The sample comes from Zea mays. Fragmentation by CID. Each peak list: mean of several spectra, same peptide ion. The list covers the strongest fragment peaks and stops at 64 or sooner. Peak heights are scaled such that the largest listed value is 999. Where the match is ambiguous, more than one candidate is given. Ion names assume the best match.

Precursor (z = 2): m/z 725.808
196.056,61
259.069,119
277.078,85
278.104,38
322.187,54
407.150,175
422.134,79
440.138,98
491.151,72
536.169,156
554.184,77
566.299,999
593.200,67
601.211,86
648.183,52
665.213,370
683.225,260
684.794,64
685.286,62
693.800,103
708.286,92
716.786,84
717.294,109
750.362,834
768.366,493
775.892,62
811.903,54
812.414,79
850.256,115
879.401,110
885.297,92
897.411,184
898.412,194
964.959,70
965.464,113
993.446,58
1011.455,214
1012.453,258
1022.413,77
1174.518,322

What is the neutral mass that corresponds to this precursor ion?
That works out to 1449.601 Da: (m/z − 1.00728) × 2.

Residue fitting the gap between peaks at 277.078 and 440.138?
They sit 163.060 apart, and that matches tyrosine (Y) (residue mass 163.063).

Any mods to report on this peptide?
Yes. The peptide carries the following: oxidation on M2 and oxidation on W6.

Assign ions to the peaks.
259.069 is b2-H2O | 277.078 is b2 | 278.104 is YN internal | 322.187 is y2 | 407.150 is YNE internal | 422.134 is b3-H2O | 440.138 is b3 | 536.169 is b4-H2O | 554.184 is b4 | 566.299 is y4 | 665.213 is b5-H2O | 683.225 is b5 | 693.800 is precursor-CH4SO++ | 716.786 is precursor-H2O++ | 717.294 is precursor-NH3++ | 768.366 is y5 | 879.401 is y6-H2O | 885.297 is b6 | 897.411 is y6 | 898.412 is y6 iso1 | 993.446 is y7-H2O | 1011.455 is y7 | 1012.453 is y7 iso1 | 1174.518 is y8

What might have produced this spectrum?
EM(+15.99)YNEW(+15.99)PFFR
Probability: 99%